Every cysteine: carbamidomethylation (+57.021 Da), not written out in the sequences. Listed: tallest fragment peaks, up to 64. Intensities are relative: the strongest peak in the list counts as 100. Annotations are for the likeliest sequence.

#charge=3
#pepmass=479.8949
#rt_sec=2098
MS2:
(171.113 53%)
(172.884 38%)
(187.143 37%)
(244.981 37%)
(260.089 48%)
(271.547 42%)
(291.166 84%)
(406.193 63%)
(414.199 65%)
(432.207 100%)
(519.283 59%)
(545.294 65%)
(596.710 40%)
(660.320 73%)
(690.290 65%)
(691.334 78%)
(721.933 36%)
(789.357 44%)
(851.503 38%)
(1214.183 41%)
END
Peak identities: internal DSG (260.089); y(3) (291.166); y(4) (406.193); b(4)-H2O (414.199); b(4) (432.207); y(5) (519.283); b(5) (545.294); b(6) (660.320); y(7) (691.334)
Call: KSDTLDSGDLDGSK
How sure: confident, 99%
Molecular formula: C57H96N16O27; Calculated monoisotopic mass: 1436.6631 Da; Explained intensity: 57%; Bonds covered: 7 of 13; From protein: Protein hu-li tai shao (BV898_00087, A0A1W0XET6); Location: 701-714; Measured neutral mass: 1436.663 Da; Residues the ladder does not order: K1-T4, G8-D9, G12-K14

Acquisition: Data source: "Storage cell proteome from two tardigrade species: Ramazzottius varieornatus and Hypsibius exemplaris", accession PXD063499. Organisms in this study: Ramazzottius varieornatus and Hypsibius exemplaris. Digestion was done with trypsin. Instrument: Orbitrap Exploris 480, HCD.